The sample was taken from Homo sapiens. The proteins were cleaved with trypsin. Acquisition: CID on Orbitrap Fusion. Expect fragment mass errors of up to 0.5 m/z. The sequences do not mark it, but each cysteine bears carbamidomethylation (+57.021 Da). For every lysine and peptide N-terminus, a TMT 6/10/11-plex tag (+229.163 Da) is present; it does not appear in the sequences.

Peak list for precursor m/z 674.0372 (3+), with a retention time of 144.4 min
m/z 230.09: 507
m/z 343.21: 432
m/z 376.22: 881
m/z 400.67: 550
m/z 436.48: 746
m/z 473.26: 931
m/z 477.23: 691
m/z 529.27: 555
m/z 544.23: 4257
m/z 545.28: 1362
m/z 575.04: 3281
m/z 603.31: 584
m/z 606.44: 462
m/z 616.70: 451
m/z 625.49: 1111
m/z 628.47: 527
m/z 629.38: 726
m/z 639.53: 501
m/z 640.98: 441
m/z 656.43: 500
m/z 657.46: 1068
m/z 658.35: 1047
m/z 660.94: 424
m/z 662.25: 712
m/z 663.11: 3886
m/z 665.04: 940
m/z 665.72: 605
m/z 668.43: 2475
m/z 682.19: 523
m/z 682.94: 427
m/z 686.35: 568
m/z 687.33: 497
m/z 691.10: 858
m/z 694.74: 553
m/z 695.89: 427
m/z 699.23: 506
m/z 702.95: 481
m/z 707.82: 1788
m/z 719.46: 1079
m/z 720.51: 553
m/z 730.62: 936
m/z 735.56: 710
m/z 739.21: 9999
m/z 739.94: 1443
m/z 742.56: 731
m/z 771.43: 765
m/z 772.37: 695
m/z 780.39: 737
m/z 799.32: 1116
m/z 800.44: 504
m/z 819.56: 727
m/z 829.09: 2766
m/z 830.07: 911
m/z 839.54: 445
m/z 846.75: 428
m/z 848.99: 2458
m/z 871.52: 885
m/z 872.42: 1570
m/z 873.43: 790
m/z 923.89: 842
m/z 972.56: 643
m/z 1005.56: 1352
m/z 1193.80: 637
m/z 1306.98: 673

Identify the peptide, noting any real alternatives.
SLLSGLANYTNLPQGSR
Estimated probability: 99%

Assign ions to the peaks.
  544.23 y5
  545.28 y5 isotope
  575.04 b9^2+
  625.49 b10^2+
  657.46 y6
  668.43 prec-18^3+
  739.21 b12^2+ or y14^2+
  771.43 y7
  871.52 b7
  872.42 y8
  873.43 y8 isotope
  923.89 b16^2+

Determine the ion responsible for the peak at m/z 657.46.
m/z 657.46 is assigned as y6, that is, the last 6 residues (LPQGSR), charge 1+.

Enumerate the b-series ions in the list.
b7, b9, b10 and b16.

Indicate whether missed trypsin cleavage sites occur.
No missed cleavages.

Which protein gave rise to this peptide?
Solute carrier family 12 member 5 (SLC12A5, Q9H2X9), residues 83 to 99.